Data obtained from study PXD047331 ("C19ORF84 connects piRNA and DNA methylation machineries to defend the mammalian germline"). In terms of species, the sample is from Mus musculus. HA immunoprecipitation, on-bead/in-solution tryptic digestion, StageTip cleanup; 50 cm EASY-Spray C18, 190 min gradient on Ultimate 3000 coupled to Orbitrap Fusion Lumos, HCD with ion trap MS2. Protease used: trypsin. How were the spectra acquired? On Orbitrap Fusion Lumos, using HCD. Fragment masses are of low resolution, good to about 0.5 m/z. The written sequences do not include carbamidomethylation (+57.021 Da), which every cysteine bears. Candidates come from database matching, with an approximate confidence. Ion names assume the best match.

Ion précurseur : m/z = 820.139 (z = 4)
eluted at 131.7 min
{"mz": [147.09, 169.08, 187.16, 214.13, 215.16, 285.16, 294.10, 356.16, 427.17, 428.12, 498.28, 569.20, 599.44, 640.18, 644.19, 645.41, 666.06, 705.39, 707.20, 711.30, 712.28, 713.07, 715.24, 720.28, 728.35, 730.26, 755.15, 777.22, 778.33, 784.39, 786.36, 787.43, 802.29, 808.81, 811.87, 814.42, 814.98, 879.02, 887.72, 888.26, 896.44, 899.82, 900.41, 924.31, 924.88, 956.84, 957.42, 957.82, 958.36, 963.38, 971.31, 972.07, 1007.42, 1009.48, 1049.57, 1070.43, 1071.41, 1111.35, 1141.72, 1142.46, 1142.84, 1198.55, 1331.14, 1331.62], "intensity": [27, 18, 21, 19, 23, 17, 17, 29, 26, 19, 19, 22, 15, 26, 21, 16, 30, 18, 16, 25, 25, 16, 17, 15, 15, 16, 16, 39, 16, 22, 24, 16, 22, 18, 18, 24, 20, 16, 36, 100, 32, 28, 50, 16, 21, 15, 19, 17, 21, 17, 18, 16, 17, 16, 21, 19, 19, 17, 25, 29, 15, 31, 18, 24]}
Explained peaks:
m/z 285.16: b4
m/z 356.16: b5
m/z 427.17: b6
m/z 498.28: b7
m/z 569.20: b8
m/z 640.18: b9
m/z 644.19: y6
m/z 711.30: b10
m/z 715.24: y7
m/z 896.44: a13
m/z 899.82: y15(2+)
m/z 924.31: b13
m/z 956.84: y16(2+)
m/z 1142.46: y10-NH3 or y20(2+)
Possible peptides:
  AAAAAAAAAAAAAAGEAINPTYYDCHFAPEVSGR, probability 90%
Monoisotopic mass: 3276.5258 Da; Backbone bonds with an ion: 12 of 33; Protein's organism: Mus musculus